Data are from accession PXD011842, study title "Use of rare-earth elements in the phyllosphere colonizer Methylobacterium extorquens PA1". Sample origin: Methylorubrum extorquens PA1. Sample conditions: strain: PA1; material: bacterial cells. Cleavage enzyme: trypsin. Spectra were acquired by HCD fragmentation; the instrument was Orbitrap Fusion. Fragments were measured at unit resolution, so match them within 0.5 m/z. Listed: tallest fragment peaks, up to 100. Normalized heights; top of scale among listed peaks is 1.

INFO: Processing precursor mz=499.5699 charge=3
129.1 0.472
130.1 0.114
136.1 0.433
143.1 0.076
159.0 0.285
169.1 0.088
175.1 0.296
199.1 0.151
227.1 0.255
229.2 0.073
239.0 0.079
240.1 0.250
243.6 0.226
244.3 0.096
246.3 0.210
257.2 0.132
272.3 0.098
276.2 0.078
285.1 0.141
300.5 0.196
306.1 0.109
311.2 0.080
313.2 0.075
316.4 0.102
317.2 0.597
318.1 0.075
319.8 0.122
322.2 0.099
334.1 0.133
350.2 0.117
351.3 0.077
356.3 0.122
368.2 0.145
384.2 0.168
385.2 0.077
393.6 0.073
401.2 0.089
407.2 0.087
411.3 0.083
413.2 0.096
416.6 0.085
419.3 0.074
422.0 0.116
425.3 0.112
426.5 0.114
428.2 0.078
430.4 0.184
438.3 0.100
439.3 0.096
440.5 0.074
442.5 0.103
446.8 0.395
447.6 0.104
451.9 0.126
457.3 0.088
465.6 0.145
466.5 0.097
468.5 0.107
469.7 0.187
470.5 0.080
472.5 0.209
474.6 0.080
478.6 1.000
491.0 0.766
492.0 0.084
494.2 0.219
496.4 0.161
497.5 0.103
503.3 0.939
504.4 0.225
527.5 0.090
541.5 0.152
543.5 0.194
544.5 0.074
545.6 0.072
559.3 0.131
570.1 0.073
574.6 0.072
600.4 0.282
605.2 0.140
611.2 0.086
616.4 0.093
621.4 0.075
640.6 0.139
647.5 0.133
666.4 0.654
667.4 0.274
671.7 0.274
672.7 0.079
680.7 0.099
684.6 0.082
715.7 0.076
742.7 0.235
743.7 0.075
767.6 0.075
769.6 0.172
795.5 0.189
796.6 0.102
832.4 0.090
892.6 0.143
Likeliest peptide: M(ox)GSGKGAPEYWAAR [firm, 99%]
Chemical formula: C65H97N19O20S; Theoretical neutral mass: 1495.6878 Da; Intensity explained: 26%; Organism: Methylorubrum extorquens; Neutral mass: 1495.688 Da; Residues the ladder does not order: M1-A7
Fragment annotation:
175.1,y1
246.3,y2
317.2,y3
503.3,y4
666.4,y5
795.5,y6
446.8,y7++
229.2,y2-NH3
136.1,immonium Y
504.4,y4 13C
667.4,y5 13C
796.6,y6 13C